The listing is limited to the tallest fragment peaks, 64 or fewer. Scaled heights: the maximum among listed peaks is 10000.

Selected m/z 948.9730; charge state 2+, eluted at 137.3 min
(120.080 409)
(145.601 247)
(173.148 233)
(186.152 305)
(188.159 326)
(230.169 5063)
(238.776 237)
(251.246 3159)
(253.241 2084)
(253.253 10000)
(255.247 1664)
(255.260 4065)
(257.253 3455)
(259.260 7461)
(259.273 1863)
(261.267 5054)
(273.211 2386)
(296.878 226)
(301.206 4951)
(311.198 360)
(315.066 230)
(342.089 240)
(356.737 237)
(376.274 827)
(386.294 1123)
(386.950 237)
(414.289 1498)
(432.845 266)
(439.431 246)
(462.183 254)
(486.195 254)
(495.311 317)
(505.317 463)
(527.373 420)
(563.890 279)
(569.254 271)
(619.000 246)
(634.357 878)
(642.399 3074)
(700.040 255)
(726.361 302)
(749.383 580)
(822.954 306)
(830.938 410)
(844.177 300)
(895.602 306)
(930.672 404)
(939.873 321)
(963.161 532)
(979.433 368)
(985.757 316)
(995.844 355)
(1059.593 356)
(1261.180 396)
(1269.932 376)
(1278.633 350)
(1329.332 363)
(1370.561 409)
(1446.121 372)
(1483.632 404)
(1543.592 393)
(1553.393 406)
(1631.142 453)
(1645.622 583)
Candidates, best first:
#1 [TMT6plex]-AILDFEDDDEEK[TMT6plex] (confidence 99%)
Formula: C77[13C]8H131N15[15N]2O31 | Mass error: -4.8 ppm | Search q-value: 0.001 | Observed mass: 1895.931 Da
Peak labels:
  376.274 y1
  505.317 y2
  634.357 y3
  749.383 y4
  979.433 y6
  1370.561 y9
  301.206 b1
  414.289 b2
  527.373 b3
  642.399 b4
  273.211 a1
  386.294 a2
  120.080 F immonium
  230.169 whole tag

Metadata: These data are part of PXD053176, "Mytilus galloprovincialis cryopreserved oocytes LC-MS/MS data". This one is from Mytilus galloprovincialis. Conditions of this sample: material: oocytes; multiplexed conditions: seawater control, DMSO 1.5 M, ethylene glycol 1.5 M, each cryoprotectant with flash freezing or monitored slow freezing; fraction: 1. The proteins underwent trypsin digestion. Acquisition was done on LTQ Orbitrap Elite.